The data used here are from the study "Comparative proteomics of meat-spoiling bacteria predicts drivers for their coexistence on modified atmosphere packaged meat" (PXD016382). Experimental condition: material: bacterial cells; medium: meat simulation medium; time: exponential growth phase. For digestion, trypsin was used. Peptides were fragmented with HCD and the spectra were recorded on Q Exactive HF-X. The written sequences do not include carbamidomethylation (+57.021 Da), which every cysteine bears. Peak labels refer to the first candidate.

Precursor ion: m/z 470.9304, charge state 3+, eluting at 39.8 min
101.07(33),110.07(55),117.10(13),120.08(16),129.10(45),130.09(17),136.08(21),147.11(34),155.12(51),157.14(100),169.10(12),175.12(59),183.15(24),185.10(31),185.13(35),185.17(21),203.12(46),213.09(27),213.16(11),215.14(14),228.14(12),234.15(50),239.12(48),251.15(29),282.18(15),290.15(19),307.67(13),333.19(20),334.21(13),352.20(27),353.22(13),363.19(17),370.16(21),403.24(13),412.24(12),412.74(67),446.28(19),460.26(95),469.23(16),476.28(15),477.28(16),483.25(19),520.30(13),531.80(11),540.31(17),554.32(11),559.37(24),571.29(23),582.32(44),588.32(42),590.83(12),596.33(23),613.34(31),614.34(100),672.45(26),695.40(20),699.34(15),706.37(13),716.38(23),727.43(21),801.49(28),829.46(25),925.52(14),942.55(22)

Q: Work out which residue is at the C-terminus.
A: That is arginine (R).

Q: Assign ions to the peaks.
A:
y1	175.12
y2	290.15
y3	403.24
y4	460.26
y5	588.32
y6	716.38
y7	829.46
y8	942.55
y9^2	540.31
y10^2	590.83
b4	469.23
b5	582.32
b6	695.40
y5-17	571.29
y8-17	925.52
y9-17^2	531.80
a2	203.12
a5	554.32
int(THL)	352.20
int(MTH)	370.16
int(MTHL)	483.25
Q immonium	101.07
H immonium	110.07

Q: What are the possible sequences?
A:
#1 VMTHLIQQGLDR (99%)
Probable co-eluting peptide: ALSTTHEILIASR, 3+, precursor 471.28. Ions: b2 185.13, y3 333.19, y4 446.28, y5 559.37, y6 672.45, y7 801.49